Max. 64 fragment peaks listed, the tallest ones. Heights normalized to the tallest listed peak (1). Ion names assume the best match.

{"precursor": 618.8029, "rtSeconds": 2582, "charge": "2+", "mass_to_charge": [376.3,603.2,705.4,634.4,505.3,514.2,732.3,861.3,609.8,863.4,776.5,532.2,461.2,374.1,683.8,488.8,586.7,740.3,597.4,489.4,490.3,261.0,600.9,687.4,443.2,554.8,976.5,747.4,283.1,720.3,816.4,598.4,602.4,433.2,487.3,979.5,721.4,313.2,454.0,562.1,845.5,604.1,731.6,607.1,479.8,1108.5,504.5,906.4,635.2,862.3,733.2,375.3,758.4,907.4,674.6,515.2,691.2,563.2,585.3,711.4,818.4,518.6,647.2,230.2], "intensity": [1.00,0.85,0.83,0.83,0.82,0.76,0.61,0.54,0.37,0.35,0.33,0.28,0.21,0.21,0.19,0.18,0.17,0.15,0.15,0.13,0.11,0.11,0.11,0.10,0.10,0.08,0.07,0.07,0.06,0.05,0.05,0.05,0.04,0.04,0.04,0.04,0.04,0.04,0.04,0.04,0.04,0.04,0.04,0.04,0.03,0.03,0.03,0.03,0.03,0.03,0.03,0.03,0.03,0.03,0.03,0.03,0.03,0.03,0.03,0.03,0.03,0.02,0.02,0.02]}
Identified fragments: y1 at 376.3, y2 at 504.5, y3 at 603.2, y4 at 732.3, b4 at 505.3, b5 at 634.4, y3-H2O at 585.3, b7 or y5 at 861.3, precursor-H2O++ at 609.8, y3 iso1 at 604.1
Peptide matches:
#1 DEMEEVQK[TMT6plex] 0.90
Modified residues: a TMT 6/10/11-plex tag on K8 | Formula: C48[13C]4H86N11[15N]O20S | Calculated mass: 1235.5907 Da | Error: +0.5 ppm | Backbone bonds with an ion: 4 of 7 | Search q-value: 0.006 | Protein match: Mitochondrial ribonuclease P catalytic subunit (PRORP, O15091) | Residues: 458-465 | Protein's organism: Homo sapiens

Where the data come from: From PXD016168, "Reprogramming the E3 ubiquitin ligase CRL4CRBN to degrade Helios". The sample was prepared from Homo sapiens. Sample conditions: run type: fraction series; strain: Jurkat; material: cells; health: T-cell acute lymphoblastic leukemia cell line; time: 4 hours; tmt channels: vehicle (DMSO) x3, ALV1 1 µM, ALV2 1 µM; fraction: 1. enzyme=trypsin. Note that the data were acquired on Orbitrap Fusion Lumos with CID fragmentation. Low-resolution MS/MS; allow 0.5 m/z on fragment masses.